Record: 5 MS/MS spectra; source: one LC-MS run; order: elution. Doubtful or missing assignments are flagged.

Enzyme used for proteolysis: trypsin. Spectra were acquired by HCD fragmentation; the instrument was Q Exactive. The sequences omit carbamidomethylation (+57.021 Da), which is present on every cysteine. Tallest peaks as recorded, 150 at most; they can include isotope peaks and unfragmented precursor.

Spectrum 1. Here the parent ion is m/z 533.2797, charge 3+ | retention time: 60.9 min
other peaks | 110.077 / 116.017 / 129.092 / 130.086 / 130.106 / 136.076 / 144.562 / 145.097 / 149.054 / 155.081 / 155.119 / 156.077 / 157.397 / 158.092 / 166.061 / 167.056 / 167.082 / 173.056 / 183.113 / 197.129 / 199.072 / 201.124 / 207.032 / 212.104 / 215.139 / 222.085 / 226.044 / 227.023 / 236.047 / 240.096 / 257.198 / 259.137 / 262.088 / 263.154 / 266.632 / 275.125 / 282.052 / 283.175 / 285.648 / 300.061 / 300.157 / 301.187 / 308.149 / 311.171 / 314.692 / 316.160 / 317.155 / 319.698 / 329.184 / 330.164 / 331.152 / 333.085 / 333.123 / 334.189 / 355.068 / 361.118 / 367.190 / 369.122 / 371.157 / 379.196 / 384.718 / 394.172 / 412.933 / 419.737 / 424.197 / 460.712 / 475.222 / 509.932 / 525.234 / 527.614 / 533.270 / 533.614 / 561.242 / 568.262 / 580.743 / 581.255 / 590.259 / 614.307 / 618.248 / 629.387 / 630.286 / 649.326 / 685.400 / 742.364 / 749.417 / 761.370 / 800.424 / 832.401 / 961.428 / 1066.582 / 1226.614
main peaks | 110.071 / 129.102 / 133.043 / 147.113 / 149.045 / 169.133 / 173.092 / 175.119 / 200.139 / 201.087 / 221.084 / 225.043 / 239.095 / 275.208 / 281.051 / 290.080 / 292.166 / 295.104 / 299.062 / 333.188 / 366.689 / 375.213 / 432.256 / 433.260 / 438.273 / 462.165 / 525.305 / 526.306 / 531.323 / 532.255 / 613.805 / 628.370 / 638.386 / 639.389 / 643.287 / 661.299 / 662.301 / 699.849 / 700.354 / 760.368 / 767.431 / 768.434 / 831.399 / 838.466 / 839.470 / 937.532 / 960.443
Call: unknown
Neutral mass: 1596.817 Da

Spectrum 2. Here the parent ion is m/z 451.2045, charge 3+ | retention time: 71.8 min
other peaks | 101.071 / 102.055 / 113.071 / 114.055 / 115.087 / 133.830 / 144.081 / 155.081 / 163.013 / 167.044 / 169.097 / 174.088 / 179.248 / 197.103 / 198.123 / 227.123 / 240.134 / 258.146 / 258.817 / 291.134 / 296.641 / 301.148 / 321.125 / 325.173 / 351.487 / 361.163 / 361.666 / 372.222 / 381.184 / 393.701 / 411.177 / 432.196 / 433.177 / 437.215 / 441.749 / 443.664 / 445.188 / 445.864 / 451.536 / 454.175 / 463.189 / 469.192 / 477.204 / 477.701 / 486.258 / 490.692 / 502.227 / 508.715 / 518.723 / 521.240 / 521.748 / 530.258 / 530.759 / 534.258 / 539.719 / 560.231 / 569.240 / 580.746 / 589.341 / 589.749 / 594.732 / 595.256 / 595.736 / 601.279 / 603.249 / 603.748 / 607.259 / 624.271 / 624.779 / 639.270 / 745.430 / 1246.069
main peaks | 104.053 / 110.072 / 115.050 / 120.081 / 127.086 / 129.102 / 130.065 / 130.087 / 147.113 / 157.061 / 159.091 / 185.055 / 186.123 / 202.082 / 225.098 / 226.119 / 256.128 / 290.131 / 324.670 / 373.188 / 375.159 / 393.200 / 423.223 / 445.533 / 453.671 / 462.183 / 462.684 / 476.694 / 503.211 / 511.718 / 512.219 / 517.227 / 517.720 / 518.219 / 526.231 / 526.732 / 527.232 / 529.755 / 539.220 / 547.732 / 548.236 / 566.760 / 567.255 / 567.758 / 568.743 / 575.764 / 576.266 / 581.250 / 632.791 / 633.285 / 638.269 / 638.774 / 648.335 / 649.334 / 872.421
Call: SNVPALEACPQK and a calcium ion in place of two protons (+37.947 Da), position not fixed by the fragments - 40%
Neutral mass: 1350.592 Da
Annotation:
147.113,y1
372.222,y3
526.231,y9^2
575.764,y10^2
632.791,y11^2
202.082,b2
301.148,b3
129.102,y1-H2O
130.087,y1-NH3
258.146,y2-NH3
433.177,y7-H2O^2
469.192,y8-NH3^2
517.227,y9-H2O^2
517.720,y9-NH3^2
566.760,y10-H2O^2
567.255,y10-NH3^2
624.271,y11-NH3^2
185.055,b2-NH3
381.184,b4-NH3
174.088,a2
445.533,prec-NH3^3
101.071,imm Q
445.864,prec-NH3^3 M+1
518.219,y9-NH3^2 M+1
518.723,y9-NH3^2 M+2
526.732,y9^2 M+1
527.232,y9^2 M+2
567.758,y10-NH3^2 M+1
576.266,y10^2 M+1
624.779,y11-NH3^2 M+1

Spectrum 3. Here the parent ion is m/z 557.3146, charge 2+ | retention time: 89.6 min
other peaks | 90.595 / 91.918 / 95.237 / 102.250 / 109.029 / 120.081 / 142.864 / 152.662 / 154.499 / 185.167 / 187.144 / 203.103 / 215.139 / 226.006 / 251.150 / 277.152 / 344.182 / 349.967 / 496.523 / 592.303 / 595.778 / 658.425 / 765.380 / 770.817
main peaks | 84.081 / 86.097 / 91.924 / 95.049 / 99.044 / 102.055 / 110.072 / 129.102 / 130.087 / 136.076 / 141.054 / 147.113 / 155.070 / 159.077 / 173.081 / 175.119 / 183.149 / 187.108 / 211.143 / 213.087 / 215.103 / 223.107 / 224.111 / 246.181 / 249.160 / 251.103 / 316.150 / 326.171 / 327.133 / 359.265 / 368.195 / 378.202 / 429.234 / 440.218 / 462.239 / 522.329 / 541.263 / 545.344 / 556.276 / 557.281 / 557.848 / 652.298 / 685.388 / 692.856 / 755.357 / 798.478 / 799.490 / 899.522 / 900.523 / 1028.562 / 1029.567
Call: AE(me)TLYYIVK - 85%
Elemental formula: C54H84N10O15; Neutral mass: 1112.615 Da
Annotation:
147.113,y1
246.181,y2
359.265,y3
522.329,y4
685.388,y5
798.478,y6
899.522,y7
215.103,b2
316.150,b3
429.234,b4
592.303,b5
755.357,b6
129.102,y1-H2O
130.087,y1-NH3
187.108,a2
378.202,int TLY
440.218,int LYY
541.263,int TLYY
84.081,imm K-NH3
86.097,imm L/I
136.076,imm Y
900.523,y7 M+1

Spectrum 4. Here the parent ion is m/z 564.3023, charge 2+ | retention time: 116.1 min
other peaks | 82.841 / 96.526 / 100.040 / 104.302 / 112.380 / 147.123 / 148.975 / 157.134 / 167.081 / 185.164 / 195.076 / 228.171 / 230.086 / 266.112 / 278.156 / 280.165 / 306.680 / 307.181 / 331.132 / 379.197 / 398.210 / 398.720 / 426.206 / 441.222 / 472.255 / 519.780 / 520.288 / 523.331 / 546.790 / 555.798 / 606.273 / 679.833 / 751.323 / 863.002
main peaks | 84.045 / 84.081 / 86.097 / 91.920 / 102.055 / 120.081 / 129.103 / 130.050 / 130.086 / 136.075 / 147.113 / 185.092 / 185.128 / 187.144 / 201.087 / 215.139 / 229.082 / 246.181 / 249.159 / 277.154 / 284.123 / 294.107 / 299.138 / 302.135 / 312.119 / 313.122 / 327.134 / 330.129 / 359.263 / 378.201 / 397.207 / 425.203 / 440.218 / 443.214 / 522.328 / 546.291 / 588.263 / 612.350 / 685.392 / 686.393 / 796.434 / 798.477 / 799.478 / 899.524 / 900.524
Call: (fo)-AETLYYIVK - 90%
Elemental formula: C54H82N10O16; Neutral mass: 1126.590 Da
Annotation:
147.113,y1
246.181,y2
359.263,y3
522.328,y4
685.392,y5
798.477,y6
899.524,y7
100.040,b1
229.082,b2
330.129,b3
443.214,b4
606.273,b5
129.103,y1-H2O
130.086,y1-NH3
228.171,y2-H2O
312.119,b3-H2O
425.203,b4-H2O
588.263,b5-H2O
751.323,b6-H2O
201.087,a2
302.135,a3
187.144,int TL-CO
215.139,int TL
249.159,int LY-CO
277.154,int LY
299.138,int YY-CO
327.134,int YY
378.201,int TLY
440.218,int LYY
84.045,imm E-H2O
84.081,imm K-NH3
86.097,imm L/I
102.055,imm E
136.075,imm Y
230.086,b2 M+1
278.156,int LY M+1
313.122,b3-H2O M+1
331.132,b3 M+1
426.206,b4-H2O M+1
441.222,int LYY M+1
523.331,y4 M+1
686.393,y5 M+1
799.478,y6 M+1
900.524,y7 M+1

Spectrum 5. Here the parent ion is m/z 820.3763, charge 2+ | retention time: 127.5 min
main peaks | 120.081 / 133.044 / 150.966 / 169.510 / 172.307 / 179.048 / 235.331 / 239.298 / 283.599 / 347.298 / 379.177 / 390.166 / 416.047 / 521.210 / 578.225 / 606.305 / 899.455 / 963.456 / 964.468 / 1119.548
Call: (fo)-DVFMGVDELQVGM(ox)R - 40%
Neutral mass: 1638.738 Da
Annotation:
379.177,y3
606.305,y5
963.456,y8
1119.548,y10
390.166,b3
521.210,b4
578.225,b5
899.455,y8-CH4SO
120.081,imm F
964.468,y8 M+1